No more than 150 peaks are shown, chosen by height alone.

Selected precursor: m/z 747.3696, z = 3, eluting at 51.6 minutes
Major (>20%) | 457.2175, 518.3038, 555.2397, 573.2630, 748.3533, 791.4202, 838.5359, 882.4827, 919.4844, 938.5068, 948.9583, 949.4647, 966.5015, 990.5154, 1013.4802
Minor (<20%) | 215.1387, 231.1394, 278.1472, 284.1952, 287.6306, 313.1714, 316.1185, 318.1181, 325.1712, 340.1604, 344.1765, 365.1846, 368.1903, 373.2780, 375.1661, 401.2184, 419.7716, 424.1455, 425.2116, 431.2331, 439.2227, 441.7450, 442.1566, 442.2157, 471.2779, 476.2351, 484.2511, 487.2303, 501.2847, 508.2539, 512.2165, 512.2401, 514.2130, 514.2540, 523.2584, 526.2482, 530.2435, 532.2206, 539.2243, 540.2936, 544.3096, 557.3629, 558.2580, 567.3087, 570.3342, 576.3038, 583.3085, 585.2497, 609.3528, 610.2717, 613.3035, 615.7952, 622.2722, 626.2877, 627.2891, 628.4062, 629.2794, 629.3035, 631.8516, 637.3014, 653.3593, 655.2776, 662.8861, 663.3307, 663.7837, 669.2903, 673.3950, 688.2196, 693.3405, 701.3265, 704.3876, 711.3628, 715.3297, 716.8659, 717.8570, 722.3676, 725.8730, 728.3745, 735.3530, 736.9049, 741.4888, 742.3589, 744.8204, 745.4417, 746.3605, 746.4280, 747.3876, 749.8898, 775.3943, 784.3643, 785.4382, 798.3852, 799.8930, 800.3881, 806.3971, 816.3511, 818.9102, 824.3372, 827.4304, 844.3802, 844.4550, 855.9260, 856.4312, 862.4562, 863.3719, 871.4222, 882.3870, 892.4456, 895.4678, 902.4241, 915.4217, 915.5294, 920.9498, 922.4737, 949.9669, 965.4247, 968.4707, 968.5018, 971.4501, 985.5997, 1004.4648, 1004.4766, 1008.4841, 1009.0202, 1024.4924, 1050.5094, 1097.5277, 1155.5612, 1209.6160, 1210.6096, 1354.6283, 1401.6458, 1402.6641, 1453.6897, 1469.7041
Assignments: 215.14 (b2) | 344.18 (b3) | 512.24 (b5-H2O) | 530.24 (b5) | 573.26 (y5) | 800.39 (y8) | 855.93 (y16^2+) | 871.42 (y9) | 948.96 (y18^2+) | 949.46 (y18^2+ 13C) | 949.97 (y18^2+ 13C2) | 1004.48 (y19-H2O^2+) | 1008.48 (y10) | 1013.48 (y19^2+) | 1024.49 (b20-H2O^2+) | 1155.56 (y11)
Best candidate: TIEGELEEALFHAGAVPDADR (90%)
Chemical formula: C97H150N26O35
Theoretical neutral mass: 2239.0757 Da
Precursor error: +5.0 ppm
Explained intensity: 18%
Neutral mass: 2239.087 Da
Order not fixed by the main ion series: T1-I2, G4-E5, L6-L10, G14-V16, P17-R21
Likely co-fragmented peptide: VAGMEDLQAPQNFPLAPLSIK/3 at m/z 747.06, with 557.36 (y5) | 628.41 (y6) | 741.49 (y7) | 838.54 (y8) | 844.38 (b8) | 915.42 (b9) | 1401.65 (b13)

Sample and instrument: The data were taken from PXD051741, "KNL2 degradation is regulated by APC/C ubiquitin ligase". Biological source: Arabidopsis thaliana. Sample details: extract: IgG bead affinity purification, in-gel tryptic digest. Protein digestion was performed with trypsin. The spectra were recorded on maXis.